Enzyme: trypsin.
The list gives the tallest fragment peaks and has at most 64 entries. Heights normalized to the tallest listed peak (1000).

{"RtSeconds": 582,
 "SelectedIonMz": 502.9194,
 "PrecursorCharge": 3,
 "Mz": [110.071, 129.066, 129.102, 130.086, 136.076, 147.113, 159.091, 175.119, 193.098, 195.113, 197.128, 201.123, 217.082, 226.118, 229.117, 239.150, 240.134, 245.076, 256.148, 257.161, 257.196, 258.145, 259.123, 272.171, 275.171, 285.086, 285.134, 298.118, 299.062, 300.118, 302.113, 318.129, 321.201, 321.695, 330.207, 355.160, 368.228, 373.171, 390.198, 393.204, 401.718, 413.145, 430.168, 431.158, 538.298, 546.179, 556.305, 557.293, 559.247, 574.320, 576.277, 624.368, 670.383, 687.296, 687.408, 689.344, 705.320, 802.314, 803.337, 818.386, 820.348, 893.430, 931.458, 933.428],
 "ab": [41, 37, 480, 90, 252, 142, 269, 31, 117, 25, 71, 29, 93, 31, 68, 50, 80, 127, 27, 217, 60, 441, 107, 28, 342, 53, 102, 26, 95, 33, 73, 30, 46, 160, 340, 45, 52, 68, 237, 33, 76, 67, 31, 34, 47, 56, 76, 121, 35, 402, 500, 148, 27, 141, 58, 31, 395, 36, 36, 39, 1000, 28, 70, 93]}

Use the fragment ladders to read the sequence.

Precursor m/z = 502.9194, charge = 3+, neutral mass = 1505.736 Da.

y series, C-terminal residue first, counted from water plus a proton (19.018):
y1 147.113: +128.095 = K
y2 275.171: +128.058 = Q
y3 390.198: +115.027 = D
y4 576.277: +186.079 = W
y5 705.320: +129.043 = E
y6 820.348: +115.028 = D
y7 933.428: +113.080 = L/I
Subtract the last y ion from the whole peptide (MH+): 573.32 = a gap of unknown composition

We read the b series from the N-terminus, starting from a proton (1.007):
b2 257.196: +256.189 = a gap consistent with K + K
b(n) 574.320: +317.124 = a mass that would fit M + W
b(n) 687.408: +113.088 = L/I

Together the steps give {256.189}{317.124}LDEWDQK, with each open stretch written as its mass. Mass does not tell L from I, so L stands for either.

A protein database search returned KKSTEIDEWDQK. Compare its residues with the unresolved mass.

Gap 256.189 -> KK (256.190)
Gap 317.124 -> STE (317.122)
Its calculated mass is 1505.736 Da, and the precursor gives 1505.736.

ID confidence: high
Marked peaks: {"b2(2+)": 129.102, "y1-NH3": 130.086, "y1": 147.113, "immonium W": 159.091, "int(ID-CO)": 201.123, "int(DE-CO)": 217.082, "int(ID)": 229.117, "int(DE)": 245.076, "y2-H2O": 257.161, "b2": 257.196, "y2-NH3": 258.145, "y2": 275.171, "int(STE-H2O)": 300.118, "int(WD)": 302.113, "int(STE)": 318.129, "y3-NH3": 373.171, "y3": 390.198, "b7-NH3(2+)": 393.204, "b7(2+)": 401.718, "int(DEW-H2O)": 413.145, "int(DEW)": 431.158, "int(DEWD)": 546.179, "b5-H2O": 556.305, "b5-NH3": 557.293, "y4-NH3": 559.247, "b5": 574.320, "y4": 576.277, "b6-NH3": 670.383, "b6": 687.408, "y5": 705.320, "y6": 820.348, "y7": 933.428}